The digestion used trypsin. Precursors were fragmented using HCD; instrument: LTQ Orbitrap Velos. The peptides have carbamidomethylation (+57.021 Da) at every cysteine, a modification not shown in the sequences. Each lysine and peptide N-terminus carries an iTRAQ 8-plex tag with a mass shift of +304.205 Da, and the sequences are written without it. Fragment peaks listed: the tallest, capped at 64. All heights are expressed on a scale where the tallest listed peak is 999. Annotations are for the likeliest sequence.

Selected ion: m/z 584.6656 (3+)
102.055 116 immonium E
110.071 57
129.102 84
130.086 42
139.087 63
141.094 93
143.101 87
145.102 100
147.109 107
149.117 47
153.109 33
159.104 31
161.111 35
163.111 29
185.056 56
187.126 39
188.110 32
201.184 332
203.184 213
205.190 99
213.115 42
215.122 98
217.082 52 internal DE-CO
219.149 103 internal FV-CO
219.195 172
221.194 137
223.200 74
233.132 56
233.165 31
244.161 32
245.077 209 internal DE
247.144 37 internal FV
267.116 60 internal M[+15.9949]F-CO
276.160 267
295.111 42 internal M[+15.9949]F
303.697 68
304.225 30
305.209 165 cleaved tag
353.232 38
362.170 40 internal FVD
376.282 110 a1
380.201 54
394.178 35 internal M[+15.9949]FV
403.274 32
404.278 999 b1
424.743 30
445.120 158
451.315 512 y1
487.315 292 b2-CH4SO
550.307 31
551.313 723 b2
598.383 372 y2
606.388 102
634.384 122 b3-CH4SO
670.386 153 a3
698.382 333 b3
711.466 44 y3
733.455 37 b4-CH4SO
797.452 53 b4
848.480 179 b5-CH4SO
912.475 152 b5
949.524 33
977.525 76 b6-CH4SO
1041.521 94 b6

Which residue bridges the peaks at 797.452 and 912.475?
The residue mass of aspartate (D) is 115.027, which matches the gap of 115.023.

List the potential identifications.
VM[+15.9949]FVDEIFK
Confidence: 99%
Runners-up: none found

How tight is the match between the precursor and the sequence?
The calculated value is m/z 584.6669, and the resulting error is -2.2 ppm.